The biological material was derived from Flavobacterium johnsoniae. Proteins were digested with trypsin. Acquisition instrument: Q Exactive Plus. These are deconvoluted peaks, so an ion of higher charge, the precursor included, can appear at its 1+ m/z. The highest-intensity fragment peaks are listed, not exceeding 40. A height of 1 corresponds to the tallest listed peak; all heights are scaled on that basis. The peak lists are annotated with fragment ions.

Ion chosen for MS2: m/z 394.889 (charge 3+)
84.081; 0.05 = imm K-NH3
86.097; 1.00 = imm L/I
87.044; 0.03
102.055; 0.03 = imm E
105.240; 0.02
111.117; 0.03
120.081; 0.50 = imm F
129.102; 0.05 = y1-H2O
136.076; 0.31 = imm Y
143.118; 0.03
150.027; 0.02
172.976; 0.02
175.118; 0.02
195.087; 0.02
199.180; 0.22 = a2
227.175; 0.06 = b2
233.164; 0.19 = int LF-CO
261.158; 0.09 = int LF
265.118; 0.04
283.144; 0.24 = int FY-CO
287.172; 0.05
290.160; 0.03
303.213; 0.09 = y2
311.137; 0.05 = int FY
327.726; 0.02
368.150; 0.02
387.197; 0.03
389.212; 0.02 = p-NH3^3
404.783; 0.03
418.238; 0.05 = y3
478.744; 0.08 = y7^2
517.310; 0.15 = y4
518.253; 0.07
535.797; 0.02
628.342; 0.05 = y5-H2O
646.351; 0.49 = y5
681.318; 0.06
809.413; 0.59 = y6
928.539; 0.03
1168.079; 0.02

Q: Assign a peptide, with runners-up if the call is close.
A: ILFYEVDRK
Match probability: 0.99

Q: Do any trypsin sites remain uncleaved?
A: missed=1; after R8.

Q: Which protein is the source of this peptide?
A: Tetratricopeptide repeat protein (SAMN05444388_102435, A0A1M5J9F8), residues 122 to 130.